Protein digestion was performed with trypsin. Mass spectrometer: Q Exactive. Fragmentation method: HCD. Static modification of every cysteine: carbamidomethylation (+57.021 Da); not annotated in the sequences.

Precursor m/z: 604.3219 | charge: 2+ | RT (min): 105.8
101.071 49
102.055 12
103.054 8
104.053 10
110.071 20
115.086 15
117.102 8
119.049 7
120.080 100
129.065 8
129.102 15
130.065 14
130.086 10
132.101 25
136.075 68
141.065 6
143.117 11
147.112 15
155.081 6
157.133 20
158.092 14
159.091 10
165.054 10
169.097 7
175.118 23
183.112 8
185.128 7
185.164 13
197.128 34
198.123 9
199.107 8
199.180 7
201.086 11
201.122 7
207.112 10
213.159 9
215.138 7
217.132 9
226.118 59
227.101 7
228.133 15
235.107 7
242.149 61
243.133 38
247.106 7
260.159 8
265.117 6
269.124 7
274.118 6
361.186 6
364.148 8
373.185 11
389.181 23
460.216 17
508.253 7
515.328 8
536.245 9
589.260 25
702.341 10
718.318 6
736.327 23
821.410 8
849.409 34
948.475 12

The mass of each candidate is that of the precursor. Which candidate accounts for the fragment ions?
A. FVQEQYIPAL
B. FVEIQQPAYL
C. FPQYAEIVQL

Answer: C

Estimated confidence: 99%
Annotated peaks:
120.08: imm(F)
136.08: imm(Y)
242.15: y_2-18
101.07: imm(Q)
243.13: y_2-17
849.41: b_7
589.26: internal PQYAE
132.10: y_1
736.33: b_6
389.18: internal PQY
460.22: internal PQYA
948.48: b_8
102.06: imm(E)
373.19: b_3
702.34: internal PQYAEI
536.25: b_4
217.13: a_2
260.16: y_2
821.41: a_7
364.15: internal YAE
508.25: a_4
718.32: b_6-18